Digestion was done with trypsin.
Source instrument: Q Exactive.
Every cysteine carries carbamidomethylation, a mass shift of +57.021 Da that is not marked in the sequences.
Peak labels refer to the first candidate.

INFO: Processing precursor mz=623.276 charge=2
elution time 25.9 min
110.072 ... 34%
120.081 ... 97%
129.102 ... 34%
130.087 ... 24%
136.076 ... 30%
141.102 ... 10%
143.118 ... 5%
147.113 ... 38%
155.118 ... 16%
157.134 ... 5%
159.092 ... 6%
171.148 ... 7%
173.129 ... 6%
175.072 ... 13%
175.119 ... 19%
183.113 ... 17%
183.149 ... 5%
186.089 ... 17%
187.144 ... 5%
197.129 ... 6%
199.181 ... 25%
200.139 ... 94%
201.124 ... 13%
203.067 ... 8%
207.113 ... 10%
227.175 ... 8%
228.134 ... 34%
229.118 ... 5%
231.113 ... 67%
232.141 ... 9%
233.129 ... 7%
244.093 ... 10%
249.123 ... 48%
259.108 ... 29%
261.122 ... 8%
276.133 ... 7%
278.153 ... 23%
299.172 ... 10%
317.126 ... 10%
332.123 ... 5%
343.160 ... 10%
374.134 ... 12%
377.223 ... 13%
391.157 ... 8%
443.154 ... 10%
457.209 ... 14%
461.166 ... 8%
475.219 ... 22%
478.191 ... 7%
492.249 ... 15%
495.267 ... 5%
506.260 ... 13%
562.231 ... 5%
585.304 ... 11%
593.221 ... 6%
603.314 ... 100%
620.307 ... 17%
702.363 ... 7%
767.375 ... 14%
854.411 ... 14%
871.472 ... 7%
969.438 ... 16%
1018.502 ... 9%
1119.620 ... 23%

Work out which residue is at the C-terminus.
Lysine, K.

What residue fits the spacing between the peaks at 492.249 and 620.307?
A difference of 128.058 is observed; it matches glutamine (Q), residue mass 128.059.

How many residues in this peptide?
Peptide length = 10 residues.

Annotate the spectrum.
imm F at 120.08; y1-H2O at 129.10; y1-NH3 at 130.09; y1 at 147.11; a2 at 249.12; b2-H2O at 259.11; y2 at 278.15; int QDV at 343.16; b3-H2O at 374.13; y3 at 377.22; b4-H2O at 461.17; y4-NH3 at 475.22; int DSFQ at 478.19; y4 at 492.25; y5 at 620.31; y6 at 767.38; y7 at 854.41; y8 at 969.44

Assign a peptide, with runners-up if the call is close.
EFDSFQDVMK
Assignment confidence: near certain, 99%
Likely interfering peptide: NIANMVPPFDK (2+), giving b2 at 228.13; b3 at 299.17; y4 at 506.26; y5 at 603.31; y9 at 1018.50